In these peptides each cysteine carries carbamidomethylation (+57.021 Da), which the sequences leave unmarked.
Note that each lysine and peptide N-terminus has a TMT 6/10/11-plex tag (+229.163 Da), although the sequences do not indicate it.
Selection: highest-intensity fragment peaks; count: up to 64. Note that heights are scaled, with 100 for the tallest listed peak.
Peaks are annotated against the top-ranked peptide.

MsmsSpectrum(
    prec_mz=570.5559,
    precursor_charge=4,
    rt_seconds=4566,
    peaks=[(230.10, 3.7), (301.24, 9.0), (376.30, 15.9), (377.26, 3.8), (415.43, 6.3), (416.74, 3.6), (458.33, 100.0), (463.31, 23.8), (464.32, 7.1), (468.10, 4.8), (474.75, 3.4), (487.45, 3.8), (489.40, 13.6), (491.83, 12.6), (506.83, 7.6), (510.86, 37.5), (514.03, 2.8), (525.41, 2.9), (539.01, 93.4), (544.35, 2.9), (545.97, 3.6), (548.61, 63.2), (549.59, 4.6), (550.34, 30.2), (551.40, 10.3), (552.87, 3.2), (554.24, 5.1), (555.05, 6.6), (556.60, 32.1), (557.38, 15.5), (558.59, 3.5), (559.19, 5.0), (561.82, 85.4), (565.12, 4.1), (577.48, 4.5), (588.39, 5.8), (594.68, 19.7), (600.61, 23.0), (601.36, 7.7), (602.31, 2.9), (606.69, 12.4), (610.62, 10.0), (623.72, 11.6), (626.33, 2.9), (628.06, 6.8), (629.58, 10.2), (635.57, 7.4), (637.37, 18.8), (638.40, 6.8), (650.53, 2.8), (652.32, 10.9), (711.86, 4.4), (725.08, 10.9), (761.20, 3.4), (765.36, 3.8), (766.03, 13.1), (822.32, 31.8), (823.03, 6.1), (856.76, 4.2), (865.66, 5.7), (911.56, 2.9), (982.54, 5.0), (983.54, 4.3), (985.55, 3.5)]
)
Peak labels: 376.30 = y1+ +K | 463.31 = y2+ +S | 550.34 = y3+ +S | 637.37 = y4+ +S | 650.53 = y10++ | 491.83 = b12+++ | 765.36 = b13++ +G | 510.86 = b13+++ | 822.32 = b14++ +L | 548.61 = b14+++ | 606.69 = b16+++ +SS | 588.39 = b4-H2O+ | 464.32 = y2+ isotope | 551.40 = y3+ isotope | 638.40 = y4+ isotope
Best hit: FAASGGFLHHM(+15.99)AGLSSSK
Confidence in the match: high
Modified residues: oxidation on M11 | Elemental formula: C96[13C]8H161N25[15N]2O28S | Precursor error: +0.5 ppm | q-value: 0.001 | From protein: Polymerase delta-interacting protein 3 (POLDIP3, Q9BY77) | Protein positions: 201-218 | Organism: Homo sapiens | Observed mass: 2278.194 Da | Order not fixed by the main ion series: F1-L8, H9-A12

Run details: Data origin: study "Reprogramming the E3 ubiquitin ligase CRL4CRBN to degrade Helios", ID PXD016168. The biological material was derived from Homo sapiens. The proteins underwent trypsin digestion. MS/MS on Orbitrap Fusion Lumos, fragmentation by CID. The fragment scans are low resolution (about ±0.5 m/z).